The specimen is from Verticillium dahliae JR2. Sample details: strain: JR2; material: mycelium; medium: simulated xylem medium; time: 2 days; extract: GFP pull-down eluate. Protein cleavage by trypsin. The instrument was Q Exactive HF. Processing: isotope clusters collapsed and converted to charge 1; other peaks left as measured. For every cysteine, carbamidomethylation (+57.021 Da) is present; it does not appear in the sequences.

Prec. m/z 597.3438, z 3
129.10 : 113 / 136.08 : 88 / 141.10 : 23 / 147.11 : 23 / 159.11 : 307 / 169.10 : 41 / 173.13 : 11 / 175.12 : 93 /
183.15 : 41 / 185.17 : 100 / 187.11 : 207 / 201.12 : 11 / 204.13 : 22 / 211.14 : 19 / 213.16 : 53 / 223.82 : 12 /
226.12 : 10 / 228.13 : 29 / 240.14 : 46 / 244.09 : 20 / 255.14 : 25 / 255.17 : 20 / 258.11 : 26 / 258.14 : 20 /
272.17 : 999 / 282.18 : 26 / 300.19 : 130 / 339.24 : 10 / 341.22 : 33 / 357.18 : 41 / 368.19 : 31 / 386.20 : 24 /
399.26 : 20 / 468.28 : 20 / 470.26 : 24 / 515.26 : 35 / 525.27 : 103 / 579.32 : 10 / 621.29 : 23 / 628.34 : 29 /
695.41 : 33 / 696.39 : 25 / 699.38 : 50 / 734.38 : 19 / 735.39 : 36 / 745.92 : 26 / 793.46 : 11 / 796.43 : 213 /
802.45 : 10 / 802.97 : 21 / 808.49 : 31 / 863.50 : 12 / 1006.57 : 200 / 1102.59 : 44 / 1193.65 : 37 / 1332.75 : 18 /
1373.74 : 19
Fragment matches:
a2: 159.11
b2-H2O: 169.10
y1: 175.12
PI-CO internal: 183.15
VL-CO internal: 185.17
b2: 187.11
PI internal: 211.14
VL internal: 213.16
VQ internal: 228.13
EK-H2O internal: 240.14
QD internal: 244.09
y2-NH3: 255.14
QE internal: 258.11
EK internal: 258.14
y2: 272.17
b3-H2O: 282.18
b3: 300.19
KPI internal: 339.24
LVQ internal: 341.22
VQE internal: 357.18
QEK-H2O internal: 368.19
QEK internal: 386.20
b4: 399.26
EKPI internal: 468.28
y4: 515.26
PAIQD internal: 525.27
y5: 628.34
y6: 699.38
y13^2: 745.92
y14-H2O^2: 793.46
y7: 796.43
b8-H2O: 863.50
y9: 1006.57
y12-H2O: 1373.74
Candidate sequences: {"SVLVQEKPIPAIQDPR": "secure"}
Molecular formula: C80H136N22O24
Calculated monoisotopic mass: 1789.0098 Da
Precursor error: -0.1 ppm
Bonds covered: 10 of 15
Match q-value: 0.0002
Species: Verticillium dahliae
Order taken from the database: S1-V2, Q5-K7, P8-I9, Q13-D14